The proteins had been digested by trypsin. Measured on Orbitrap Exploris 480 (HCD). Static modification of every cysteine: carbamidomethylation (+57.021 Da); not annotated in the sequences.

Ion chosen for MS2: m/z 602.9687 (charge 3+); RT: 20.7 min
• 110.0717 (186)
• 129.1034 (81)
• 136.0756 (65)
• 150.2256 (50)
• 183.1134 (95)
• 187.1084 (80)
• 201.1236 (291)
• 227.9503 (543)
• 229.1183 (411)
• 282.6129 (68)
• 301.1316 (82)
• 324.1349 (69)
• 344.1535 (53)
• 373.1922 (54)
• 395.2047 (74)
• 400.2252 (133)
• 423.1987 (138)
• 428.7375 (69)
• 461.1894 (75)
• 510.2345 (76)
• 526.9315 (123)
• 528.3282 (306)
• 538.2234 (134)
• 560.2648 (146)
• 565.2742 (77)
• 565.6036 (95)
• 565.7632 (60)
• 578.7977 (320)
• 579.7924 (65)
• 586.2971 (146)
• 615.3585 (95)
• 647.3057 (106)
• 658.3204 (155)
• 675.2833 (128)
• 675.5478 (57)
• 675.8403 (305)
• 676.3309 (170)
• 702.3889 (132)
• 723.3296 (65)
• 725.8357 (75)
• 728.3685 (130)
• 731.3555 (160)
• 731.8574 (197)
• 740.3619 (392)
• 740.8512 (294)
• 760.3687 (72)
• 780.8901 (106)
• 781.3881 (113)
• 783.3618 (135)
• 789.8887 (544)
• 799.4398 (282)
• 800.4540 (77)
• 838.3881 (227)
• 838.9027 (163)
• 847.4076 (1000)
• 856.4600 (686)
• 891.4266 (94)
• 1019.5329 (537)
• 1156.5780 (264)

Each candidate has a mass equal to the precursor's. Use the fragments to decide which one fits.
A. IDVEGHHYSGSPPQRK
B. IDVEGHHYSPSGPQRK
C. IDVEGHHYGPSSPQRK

C - IDVEGHHYGPSSPQRK. The counts of b and y ions that match are 11 for A, 11 for B and 15 for C.

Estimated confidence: secure, 99%
Marked peaks: {"y15^2+": 847.41, "y8": 856.46, "y14^2+": 789.89, "y9": 1019.53, "b2": 229.12, "y13^2+": 740.36, "y10^2+": 578.80, "y4": 528.33, "y12^2+": 675.84, "a2": 201.12, "y7": 799.44, "y10": 1156.58, "y15-H2O^2+": 838.39, "y13-NH3^2+": 731.86, "immonium H": 110.07, "y15-NH3^2+": 838.90, "y13-H2O^2+": 731.36, "int. VEGH": 423.20, "y7^2+": 400.23, "y6": 702.39, "y14^3+": 526.93, "y14-NH3^2+": 781.39, "y14-H2O^2+": 780.89, "y15^3+ isotope": 565.60, "y5": 615.36, "int. HY": 301.13, "y1-H2O": 129.10, "y15^3+": 565.27, "int. EGHH": 461.19, "y8^2+": 428.74, "immonium Y": 136.08}